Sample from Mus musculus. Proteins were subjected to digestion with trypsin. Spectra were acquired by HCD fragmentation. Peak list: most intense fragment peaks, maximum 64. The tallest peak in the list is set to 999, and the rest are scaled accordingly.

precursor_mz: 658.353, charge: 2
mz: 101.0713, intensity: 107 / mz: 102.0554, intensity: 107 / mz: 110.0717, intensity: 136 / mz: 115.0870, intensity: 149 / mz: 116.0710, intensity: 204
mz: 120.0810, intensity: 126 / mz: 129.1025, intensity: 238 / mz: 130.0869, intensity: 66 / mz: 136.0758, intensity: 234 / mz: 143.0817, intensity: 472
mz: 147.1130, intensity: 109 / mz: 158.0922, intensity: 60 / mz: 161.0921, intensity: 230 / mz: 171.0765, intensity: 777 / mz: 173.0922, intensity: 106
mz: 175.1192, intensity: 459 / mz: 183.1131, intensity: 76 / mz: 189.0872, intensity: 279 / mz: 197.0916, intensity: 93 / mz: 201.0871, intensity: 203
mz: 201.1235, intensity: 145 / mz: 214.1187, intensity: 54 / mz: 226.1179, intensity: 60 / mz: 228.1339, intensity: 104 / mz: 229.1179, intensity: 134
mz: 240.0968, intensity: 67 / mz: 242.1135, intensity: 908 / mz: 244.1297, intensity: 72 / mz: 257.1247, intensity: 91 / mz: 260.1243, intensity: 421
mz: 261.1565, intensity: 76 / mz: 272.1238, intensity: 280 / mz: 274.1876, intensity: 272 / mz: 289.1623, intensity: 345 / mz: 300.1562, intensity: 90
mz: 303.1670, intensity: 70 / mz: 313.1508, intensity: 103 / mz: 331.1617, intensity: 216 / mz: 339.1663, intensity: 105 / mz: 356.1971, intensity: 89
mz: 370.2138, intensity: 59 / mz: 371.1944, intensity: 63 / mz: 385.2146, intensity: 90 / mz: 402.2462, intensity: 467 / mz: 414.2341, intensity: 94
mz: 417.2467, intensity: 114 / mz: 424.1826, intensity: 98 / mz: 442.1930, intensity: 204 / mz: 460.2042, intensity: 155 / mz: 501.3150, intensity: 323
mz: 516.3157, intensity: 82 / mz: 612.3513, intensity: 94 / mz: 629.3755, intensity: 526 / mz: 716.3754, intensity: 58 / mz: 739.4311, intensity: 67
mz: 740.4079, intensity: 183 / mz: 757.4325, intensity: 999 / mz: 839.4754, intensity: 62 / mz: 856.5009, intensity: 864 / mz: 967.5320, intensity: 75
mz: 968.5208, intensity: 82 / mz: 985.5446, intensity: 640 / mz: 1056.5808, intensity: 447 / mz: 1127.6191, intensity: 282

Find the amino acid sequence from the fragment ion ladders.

Precursor (2+) at m/z 658.353: neutral mass 1314.691 Da.

y ladder, read from the C-terminal end, beginning with water plus a proton (19.018):
y1 175.1192: +156.1014 = R
y2 289.1623: +114.0431 = N
y3 402.2462: +113.0839 = L/I
y4 501.3150: +99.0688 = V
y5 629.3755: +128.0605 = Q
y6 757.4325: +128.0570 = Q
y7 856.5009: +99.0684 = V
y8 985.5446: +129.0437 = E
y9 1056.5808: +71.0362 = A
y10 1127.6191: +71.0383 = A
Taking the last y ion from MH+ leaves 188.08 = a mass that would fit G + M, or S + T

The b series is read from the N-terminus and starts from a proton (1.007):
b2 189.0872: +188.0799 = a mass that would fit G + M, or S + T
b3 260.1243: +71.0371 = A
b4 331.1617: +71.0374 = A
b5 460.2042: +129.0425 = E

So far the sequence reads <188.0799>AAEVQQVLNR, with masses in place of the unread parts. Read L as L or I.

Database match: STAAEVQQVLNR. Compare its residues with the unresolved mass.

ST weighs 188.080, for the gap of 188.0799.
The whole peptide comes to 1314.689 Da, against 1314.691 measured.

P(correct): 0.99
Peak identities:
757.4325 y(6)
242.1135 b(3)-H2O
856.5009 y(7)
171.0765 b(2)-H2O
985.5446 y(8)
629.3755 y(5)
143.0817 int. AA
402.2462 y(3)
175.1192 y(1)
1056.5808 y(9)
260.1243 b(3)
289.1623 y(2)
501.3150 y(4)
1127.6191 y(10)
272.1238 int. AAE
189.0872 b(2)
161.0921 a(2)
331.1617 b(4)
442.1930 b(5)-H2O
201.0871 int. AE
740.4079 y(6)-NH3
460.2042 b(5)
115.0870 int. AA-CO
201.1235 int. EV-CO
229.1179 int. EV
101.0713 Imm-Q
102.0554 Imm-E
173.0922 int. TA
228.1339 int. VQ
313.1508 b(4)-H2O
612.3513 y(5)-NH3
257.1247 int. QQ
300.1562 int. AEV
968.5208 y(8)-NH3
967.5320 y(8)-H2O
244.1297 int. TAA
303.1670 a(4)
371.1944 int. AAEV
839.4754 y(7)-NH3
158.0922 y(1)-NH3
226.1179 int. TAA-H2O